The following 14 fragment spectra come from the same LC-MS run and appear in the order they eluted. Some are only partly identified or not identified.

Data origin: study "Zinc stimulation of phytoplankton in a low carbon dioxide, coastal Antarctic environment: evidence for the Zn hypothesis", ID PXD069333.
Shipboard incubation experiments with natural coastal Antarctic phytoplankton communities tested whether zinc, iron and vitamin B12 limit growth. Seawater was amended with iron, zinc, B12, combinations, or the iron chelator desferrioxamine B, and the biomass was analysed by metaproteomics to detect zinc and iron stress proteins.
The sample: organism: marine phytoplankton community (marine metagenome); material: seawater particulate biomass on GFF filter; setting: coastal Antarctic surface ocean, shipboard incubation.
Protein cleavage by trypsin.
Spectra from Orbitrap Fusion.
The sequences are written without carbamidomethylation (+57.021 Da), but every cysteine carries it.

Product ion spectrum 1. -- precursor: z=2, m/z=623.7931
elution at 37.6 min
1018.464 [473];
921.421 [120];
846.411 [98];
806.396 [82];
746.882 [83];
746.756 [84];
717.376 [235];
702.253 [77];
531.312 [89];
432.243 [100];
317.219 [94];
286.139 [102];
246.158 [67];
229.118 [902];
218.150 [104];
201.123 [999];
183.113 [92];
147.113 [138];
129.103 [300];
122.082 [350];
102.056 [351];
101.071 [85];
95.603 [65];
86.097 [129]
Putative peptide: VEGDEGEVDVAK
Chance of being right: 0.99
Other candidates: nothing close
Formula: C51H83N13O23
Precursor neutral mass: 1245.572 Da
Order not fixed by the main ion series: V1-E2, G6-E7
Labelled peaks: 102.056: immonium E; 129.103: y1-18; 147.113: y1; 201.123: a2; 218.150: y2; 229.118: b2; 286.139: b3; 317.219: y3; 432.243: y4; 531.312: y5; 717.376: y7; 846.411: y8; 1018.464: y10

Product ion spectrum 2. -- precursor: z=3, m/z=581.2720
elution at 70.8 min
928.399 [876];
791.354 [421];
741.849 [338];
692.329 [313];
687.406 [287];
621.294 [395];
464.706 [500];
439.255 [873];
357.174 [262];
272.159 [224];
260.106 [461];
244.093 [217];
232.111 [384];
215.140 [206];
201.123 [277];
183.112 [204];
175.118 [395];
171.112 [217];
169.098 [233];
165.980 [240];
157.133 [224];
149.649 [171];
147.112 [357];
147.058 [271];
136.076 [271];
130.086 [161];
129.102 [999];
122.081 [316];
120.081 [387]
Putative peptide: VCVLGDAVHCEQAQR
Chance of being right: 0.90
Other candidates: nothing close
Formula: C70H116N24O24S2
Precursor neutral mass: 1740.794 Da
Order not fixed by the main ion series: V1-C2, L4-V8, C10-Q14
Labelled peaks: 175.118: y1; 232.111: a2; 244.093: GDA internal; 260.106: b2; 357.174: LGDA internal; 464.706: y7^2; 692.329: y12^2; 741.849: y13^2; 791.354: y6; 928.399: y7

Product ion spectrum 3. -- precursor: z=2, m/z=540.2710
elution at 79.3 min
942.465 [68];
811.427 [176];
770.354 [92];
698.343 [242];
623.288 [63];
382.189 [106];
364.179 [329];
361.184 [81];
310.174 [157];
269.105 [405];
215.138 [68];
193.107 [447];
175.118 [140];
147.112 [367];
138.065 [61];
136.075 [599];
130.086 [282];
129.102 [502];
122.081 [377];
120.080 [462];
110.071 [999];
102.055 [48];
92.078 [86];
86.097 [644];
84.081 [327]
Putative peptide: HMLPSGFYK
Chance of being right: 0.99
Other candidates: nothing close
Formula: C51H74N12O12S
Precursor neutral mass: 1078.527 Da
Order not fixed by the main ion series: P4-G6
Labelled peaks: 84.081: immonium K-17; 86.097: immonium L/I; 110.071: immonium H; 120.080: immonium F; 129.102: y1-18; 130.086: y1-17; 136.075: immonium Y; 147.112: y1; 269.105: b2; 310.174: y2; 364.179: b3-18; 382.189: b3; 623.288: b6; 698.343: y6; 770.354: b7; 811.427: y7; 942.465: y8

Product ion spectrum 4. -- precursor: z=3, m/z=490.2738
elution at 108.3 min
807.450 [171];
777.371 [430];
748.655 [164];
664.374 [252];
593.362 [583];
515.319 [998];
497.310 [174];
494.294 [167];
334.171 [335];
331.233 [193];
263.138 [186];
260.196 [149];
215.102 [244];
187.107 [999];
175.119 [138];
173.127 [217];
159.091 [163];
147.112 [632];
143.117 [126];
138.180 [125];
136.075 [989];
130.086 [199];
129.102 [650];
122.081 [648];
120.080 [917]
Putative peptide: KTVTAM[Oxidation]DIVYALK
Chance of being right: 0.90
Other candidates: nothing close
Formula: C66H113N15O20S
Precursor neutral mass: 1467.800 Da
Order not fixed by the main ion series: K1-I8
Labelled peaks: 129.102: y1-18; 130.086: y1-17; 136.075: immonium Y; 147.112: y1; 260.196: y2; 331.233: y3; 334.171: VYA internal; 494.294: y4; 593.362: y5

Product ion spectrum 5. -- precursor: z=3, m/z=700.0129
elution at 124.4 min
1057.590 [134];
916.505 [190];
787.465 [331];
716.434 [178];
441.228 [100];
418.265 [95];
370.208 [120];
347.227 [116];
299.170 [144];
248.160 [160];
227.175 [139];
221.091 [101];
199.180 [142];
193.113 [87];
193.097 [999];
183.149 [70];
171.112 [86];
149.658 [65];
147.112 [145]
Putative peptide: GYGFVHYETQEAANLAVTK
Chance of being right: 0.90
Other candidates: nothing close
Formula: C95H140N24O30
Precursor neutral mass: 2097.017 Da
Order not fixed by the main ion series: G1-Y2, G3-Q10, A13-L15
Labelled peaks: 147.112: y1; 171.112: AV internal; 193.097: a2; 221.091: b2; 248.160: y2; 299.170: ANL internal; 347.227: y3; 370.208: AANL internal; 418.265: y4; 716.434: y7; 787.465: y8; 916.505: y9

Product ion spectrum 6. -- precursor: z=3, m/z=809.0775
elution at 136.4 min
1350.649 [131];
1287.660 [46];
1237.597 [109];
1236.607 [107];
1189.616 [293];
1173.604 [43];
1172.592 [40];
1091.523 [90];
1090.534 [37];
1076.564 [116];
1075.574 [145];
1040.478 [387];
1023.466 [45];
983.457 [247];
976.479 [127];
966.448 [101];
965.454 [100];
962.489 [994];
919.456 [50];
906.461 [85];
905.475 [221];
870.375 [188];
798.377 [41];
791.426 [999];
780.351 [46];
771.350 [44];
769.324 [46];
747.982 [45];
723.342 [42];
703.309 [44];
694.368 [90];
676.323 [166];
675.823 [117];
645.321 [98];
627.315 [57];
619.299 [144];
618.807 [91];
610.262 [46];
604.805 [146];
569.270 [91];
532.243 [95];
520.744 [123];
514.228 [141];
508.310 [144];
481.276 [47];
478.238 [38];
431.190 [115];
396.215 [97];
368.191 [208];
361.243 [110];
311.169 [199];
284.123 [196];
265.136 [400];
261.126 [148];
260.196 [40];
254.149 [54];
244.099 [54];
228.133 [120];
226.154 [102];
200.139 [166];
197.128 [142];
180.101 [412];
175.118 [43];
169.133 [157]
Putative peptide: LM[Oxidation]NQEHTIGPVNIGNPGEFTIK
Chance of being right: 0.99
Other candidates: nothing close
Formula: C106H169N29O34S
Precursor neutral mass: 2424.211 Da
Order not fixed by the main ion series: L1-M2, N3-H6, G17-E18, I21-K22
Labelled peaks: 197.128: b2-64; 200.139: NI-28 internal; 228.133: NI internal; 254.149: GPV internal; 260.196: y2; 261.126: b2; 284.123: PGE internal; 311.169: b3-64; 361.243: y3; 368.191: GPVN internal; 396.215: y7^2; 431.190: PGEF internal; 481.276: PVNIG internal; 508.310: y4; 520.744: b9^2; 569.270: b10^2; 618.807: b11^2; 645.321: PGEFTI internal; 675.823: b12^2; 676.323: b12^2 iso1; 694.368: y6; 769.324: b6; 791.426: y7; 870.375: b7; 905.475: y8; 919.456: b8-64; 962.489: y9; 965.454: b8-18; 976.479: b9-64; 983.457: b8; 1040.478: b9; 1075.574: y10; 1172.592: y11-17; 1173.604: y11-17 iso1; 1189.616: y11; 1236.607: b11; 1350.649: b12

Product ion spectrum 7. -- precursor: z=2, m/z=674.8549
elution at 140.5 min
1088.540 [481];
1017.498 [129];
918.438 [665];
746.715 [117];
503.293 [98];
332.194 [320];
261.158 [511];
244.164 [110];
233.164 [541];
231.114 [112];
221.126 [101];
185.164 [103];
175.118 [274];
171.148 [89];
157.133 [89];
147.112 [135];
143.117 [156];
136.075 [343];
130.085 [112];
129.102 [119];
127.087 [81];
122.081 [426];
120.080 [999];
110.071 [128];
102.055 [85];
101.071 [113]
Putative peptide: FLAVGGWDNTIR
Chance of being right: 0.90
Other candidates: nothing close
Formula: C62H93N17O17
Precursor neutral mass: 1347.695 Da
Order not fixed by the main ion series: F1-L2, G5-D8, N9-I11
Labelled peaks: 120.080: immonium F; 175.118: y1; 233.164: a2; 261.158: b2; 332.194: b3; 503.293: y4; 918.438: y8; 1017.498: y9; 1088.540: y10

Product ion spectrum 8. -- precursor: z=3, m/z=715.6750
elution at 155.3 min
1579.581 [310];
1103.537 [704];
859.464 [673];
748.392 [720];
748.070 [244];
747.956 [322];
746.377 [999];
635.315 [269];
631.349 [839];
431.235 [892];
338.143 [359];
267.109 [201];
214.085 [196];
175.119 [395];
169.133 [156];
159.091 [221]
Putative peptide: EHAPSLIFM[Oxidation]DEIDSIGAQR
Chance of being right: 0.90
Other candidates: nothing close
Formula: C92H145N25O32S
Precursor neutral mass: 2144.003 Da
Order not fixed by the main ion series: E1-H2, P4-L6, F8-M9, D10-E11, S14-I15, G16-Q18
Labelled peaks: 175.119: y1; 267.109: b2; 338.143: b3; 431.235: y4; 631.349: y6; 635.315: b6; 746.377: y7; 748.392: b7; 859.464: y8; 1103.537: y10

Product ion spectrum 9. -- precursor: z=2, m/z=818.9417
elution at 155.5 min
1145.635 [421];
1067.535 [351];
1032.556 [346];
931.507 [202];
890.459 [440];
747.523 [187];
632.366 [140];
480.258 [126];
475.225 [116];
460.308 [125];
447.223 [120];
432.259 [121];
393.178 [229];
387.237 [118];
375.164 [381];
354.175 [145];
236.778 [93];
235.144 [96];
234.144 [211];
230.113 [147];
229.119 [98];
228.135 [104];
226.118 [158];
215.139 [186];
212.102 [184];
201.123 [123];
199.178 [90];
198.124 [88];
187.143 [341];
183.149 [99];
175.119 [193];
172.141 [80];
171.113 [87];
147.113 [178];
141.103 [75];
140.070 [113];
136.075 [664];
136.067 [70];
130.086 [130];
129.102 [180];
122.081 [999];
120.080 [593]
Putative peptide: QTYVLTGIEGDLISK
Chance of being right: 0.99
Other candidates: nothing close
Formula: C73H121N17O25
Precursor neutral mass: 1635.869 Da
Order not fixed by the main ion series: Q1-T2, G7-E9, G10-D11
Labelled peaks: 129.102: y1-18; 130.086: y1-17; 136.075: immonium Y; 147.113: y1; 212.102: b2-18; 230.113: b2; 234.144: y2; 375.164: b3-18; 393.178: b3; 460.308: y4; 632.366: y6; 931.507: y9; 1032.556: y10; 1145.635: y11

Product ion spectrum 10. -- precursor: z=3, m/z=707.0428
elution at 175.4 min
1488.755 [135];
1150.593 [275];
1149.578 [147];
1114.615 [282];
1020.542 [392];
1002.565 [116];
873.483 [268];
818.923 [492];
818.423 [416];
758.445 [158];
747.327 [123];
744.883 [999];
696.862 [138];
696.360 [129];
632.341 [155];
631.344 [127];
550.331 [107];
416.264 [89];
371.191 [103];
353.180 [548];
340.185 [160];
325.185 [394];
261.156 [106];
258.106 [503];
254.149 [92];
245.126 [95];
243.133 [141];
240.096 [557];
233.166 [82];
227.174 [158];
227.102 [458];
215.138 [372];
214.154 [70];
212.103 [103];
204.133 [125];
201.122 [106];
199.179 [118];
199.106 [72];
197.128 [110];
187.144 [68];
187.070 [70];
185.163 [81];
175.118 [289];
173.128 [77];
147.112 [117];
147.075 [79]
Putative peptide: EQIIFPEIEFDKVDQIR
Chance of being right: 0.99
Other candidates: nothing close
Formula: C97H151N23O30
Precursor neutral mass: 2118.107 Da
Order not fixed by the main ion series: E1-Q2, E7-I8, K12-D14, Q15-I16
Labelled peaks: 175.118: y1; 199.106: PE-28 internal; 199.179: II-28 internal; 215.138: EI-28 internal; 227.102: PE internal; 227.174: II internal; 240.096: b2-18; 243.133: EI internal; 245.126: FP internal; 258.106: b2; 340.185: PEI internal; 353.180: b3-18; 371.191: b3; 416.264: y3; 631.344: b5; 696.360: y11^2; 696.862: y11^2 iso1; 744.883: y12^2; 758.445: y6; 818.423: y13^2; 818.923: y13^2 iso1; 873.483: y7; 1020.542: y8; 1149.578: y9; 1488.755: y12

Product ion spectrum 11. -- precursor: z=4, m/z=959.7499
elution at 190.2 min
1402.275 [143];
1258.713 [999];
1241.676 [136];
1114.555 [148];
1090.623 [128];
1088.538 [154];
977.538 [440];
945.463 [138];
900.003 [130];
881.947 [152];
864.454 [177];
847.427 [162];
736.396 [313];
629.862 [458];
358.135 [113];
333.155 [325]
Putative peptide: AFNAGDIAQYEVLVAAHHTQLEAQPALLQNTNFLK
Chance of being right: 0.60
Other candidates: anything else, 0.40
Precursor neutral mass: 3834.970 Da
Labelled peaks: 333.155: b3; 358.135: NAGD internal; 629.862: y11^2; 736.396: y6; 847.427: y7-17; 864.454: y7; 945.463: b18-18^2; 977.538: y8; 1090.623: y9; 1241.676: y11-17; 1258.713: y11

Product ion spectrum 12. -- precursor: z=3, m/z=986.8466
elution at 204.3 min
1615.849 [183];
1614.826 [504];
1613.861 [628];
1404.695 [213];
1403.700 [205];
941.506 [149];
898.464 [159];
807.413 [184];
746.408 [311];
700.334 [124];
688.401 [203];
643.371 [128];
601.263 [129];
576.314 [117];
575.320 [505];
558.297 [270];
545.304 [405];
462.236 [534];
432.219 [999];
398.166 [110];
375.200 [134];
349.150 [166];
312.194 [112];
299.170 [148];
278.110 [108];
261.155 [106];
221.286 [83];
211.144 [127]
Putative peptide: IYNALIIGSGDEVPITCEVQQLLGNNK
Chance of being right: 0.90
Other candidates: nothing close
Formula: C129H212N34O43S
Precursor neutral mass: 2957.518 Da
Order not fixed by the main ion series: I1-A4, I7-V13, P14-I15, T16-L22, N26-K27
Labelled peaks: 211.144: PI internal; 261.155: y2; 299.170: NAL internal; 312.194: PIT internal; 349.150: YNA internal; 375.200: y3; 432.219: y4; 462.236: b4; 545.304: y5; 558.297: b5-17; 575.320: b5; 601.263: PITCE internal; 688.401: b6; 700.334: PITCEV internal; 807.413: y14^2; 1403.700: y12; 1404.695: y12 iso1; 1613.861: y14

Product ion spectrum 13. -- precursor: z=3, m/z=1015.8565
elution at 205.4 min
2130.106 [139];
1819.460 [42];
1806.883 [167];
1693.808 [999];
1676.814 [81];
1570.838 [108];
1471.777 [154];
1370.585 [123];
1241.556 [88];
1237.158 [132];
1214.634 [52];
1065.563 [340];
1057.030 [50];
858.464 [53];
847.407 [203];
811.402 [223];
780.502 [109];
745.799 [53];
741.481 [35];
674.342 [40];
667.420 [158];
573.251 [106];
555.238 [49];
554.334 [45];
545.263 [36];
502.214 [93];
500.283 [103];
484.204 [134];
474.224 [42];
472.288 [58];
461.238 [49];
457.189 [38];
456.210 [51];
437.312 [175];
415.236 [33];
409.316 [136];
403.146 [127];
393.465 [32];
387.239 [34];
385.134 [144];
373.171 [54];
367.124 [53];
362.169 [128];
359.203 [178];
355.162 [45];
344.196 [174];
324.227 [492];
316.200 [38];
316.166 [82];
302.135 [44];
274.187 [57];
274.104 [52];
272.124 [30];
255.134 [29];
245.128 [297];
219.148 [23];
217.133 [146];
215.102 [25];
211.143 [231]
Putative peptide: EASDVAPFVPILLPLLENNSDHSSPEVR
Chance of being right: 0.90
Other candidates: nothing close
Formula: C135H213N35O45
Precursor neutral mass: 3044.548 Da
Order not fixed by the main ion series: E1-D4, P7-V9, P10-L12, P14-L16, N18-D21, P25-E26, V27-R28
Labelled peaks: 211.143: PI internal; 215.102: DV internal; 217.133: PF-28 internal; 245.128: PF internal; 272.124: SSP internal; 274.104: ASD internal; 274.187: y2; 302.135: SDV internal; 316.166: APF internal; 324.227: PIL internal; 344.196: PFV internal; 373.171: ASDV internal; 385.134: b4-18; 403.146: b4; 415.236: VAPF internal; 437.312: PILL internal; 484.204: b5-18; 500.283: y4; 502.214: b5; 554.334: PFVPI internal; 555.238: b6-18; 573.251: b6; 667.420: PFVPIL internal; 674.342: y6; 811.402: y7; 847.407: y15^2; 1057.030: y19-17^2; 1065.563: y19^2; 1237.158: y22^2; 1241.556: y11; 1370.585: y12; 1693.808: y15; 1806.883: y16; 2130.106: y19

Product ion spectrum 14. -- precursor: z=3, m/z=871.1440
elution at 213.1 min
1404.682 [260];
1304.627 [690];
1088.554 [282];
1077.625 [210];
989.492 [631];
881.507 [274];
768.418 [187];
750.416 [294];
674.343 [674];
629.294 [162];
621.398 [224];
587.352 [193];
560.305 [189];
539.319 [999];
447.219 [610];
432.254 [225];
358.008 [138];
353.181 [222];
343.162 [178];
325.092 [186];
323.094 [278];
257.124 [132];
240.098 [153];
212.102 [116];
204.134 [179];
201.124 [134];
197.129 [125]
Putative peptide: QQLSPLTLLTLVSEVDTVNLNEGK
Chance of being right: 0.90
Other candidates: nothing close
Formula: C114H195N29O40
Precursor neutral mass: 2610.410 Da
Order not fixed by the main ion series: L3-T7, L9-V12, S13-E14, D16-V18, N21-E22, G23-K24
Labelled peaks: 201.124: LS internal; 204.134: y2; 240.098: b2-17; 257.124: b2; 353.181: b3-17; 447.219: y4; 560.305: y5; 674.343: y6; 750.416: b7-18; 768.418: b7; 881.507: b8; 989.492: y9; 1077.625: b10-18; 1088.554: y10; 1304.627: y12